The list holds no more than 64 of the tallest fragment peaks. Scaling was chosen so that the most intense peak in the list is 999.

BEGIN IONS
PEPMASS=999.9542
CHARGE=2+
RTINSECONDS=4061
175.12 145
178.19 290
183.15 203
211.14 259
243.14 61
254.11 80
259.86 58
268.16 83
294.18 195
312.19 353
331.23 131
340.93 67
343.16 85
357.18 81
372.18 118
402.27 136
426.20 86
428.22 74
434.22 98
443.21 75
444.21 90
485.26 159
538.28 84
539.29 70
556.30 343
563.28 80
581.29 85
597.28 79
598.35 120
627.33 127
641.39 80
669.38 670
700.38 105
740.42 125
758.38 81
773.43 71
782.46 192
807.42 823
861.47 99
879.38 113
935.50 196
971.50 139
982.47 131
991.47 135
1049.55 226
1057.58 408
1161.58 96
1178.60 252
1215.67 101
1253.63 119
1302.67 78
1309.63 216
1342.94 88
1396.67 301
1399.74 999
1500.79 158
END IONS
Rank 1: AGIDDMSMENKPLYQMR, probability 0.99
Calculated mass: 1997.9009 Da
Share of listed intensity explained: 27%
Bonds covered: 11 of 16
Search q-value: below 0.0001
Species: Homo sapiens
Measured neutral mass: 1997.894 Da
Matched peaks: 175.12 -> y1, 357.18 -> b4, 434.22 -> y3, 581.29 -> y9-17^2, 597.28 -> y4, 807.42 -> y6, 879.38 -> y14^2, 935.50 -> y7, 1049.55 -> y8, 1161.58 -> y9-17, 1178.60 -> y9, 1309.63 -> y10, 1396.67 -> y11

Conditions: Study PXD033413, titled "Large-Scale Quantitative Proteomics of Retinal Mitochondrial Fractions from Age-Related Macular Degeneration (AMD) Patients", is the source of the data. Material from Homo sapiens was analysed. RPE pellets freeze/thawed, differential centrifugation to organelle-enriched fraction; surfactant cocktail extraction, precipitation, on-pellet tryptic digestion; nano-LC (65 cm C18, 180 min) Orbitrap Fusion Lumos DDA, HCD, 240k MS1 (IonStar label-free). The sample: material: retinal pigment epithelium, organelle-enriched fraction; clinical group: no AMD (Minnesota Grading System stage 1). Peptides were produced with trypsin as the protease. The instrument in this experiment was Orbitrap Fusion Lumos.